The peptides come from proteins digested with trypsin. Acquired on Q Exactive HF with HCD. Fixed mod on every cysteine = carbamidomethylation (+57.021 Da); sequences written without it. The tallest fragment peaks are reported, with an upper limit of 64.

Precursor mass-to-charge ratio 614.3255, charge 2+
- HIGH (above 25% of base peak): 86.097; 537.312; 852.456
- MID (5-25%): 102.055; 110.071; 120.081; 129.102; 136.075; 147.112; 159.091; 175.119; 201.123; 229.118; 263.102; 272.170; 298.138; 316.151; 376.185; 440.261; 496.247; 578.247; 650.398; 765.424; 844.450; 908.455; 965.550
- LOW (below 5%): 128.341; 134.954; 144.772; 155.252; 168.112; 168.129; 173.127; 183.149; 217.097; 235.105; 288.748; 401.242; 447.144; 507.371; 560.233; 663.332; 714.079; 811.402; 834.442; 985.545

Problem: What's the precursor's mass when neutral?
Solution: 1226.636 Da [(m/z − 1.00728) × 2].

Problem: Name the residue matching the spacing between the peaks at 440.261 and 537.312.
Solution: The match is proline (P): gap 97.051, residue mass 97.053.

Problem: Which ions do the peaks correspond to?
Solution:
175.119: y1
272.170: y2
440.261: y4
537.312: y5
650.398: y6
765.424: y7
852.456: y8
965.550: y9
263.102: b2
376.185: b3
578.247: b5
834.442: y8-H2O
560.233: b5-H2O
235.105: a2
173.127: internal LS-CO
201.123: internal LS
229.118: internal DL
298.138: internal DLS-H2O
316.151: internal DLS
86.097: imm L/I
120.081: imm F

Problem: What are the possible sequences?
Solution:
- FDLSDIPPAPR, probability 0.99

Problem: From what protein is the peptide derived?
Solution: Chaperone protein DnaK (dnaK, A0A9E4TSI5, Candidatus Thiodiazotropha), residues 457 to 467.

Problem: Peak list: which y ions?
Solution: y1, y2, y4, y5, y6, y7, y8 and y9.

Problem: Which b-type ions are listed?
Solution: b2, b3 and b5.

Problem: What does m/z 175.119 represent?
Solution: You are looking at y1 at m/z 175.119, which corresponds to the last residue (R), charge 1+.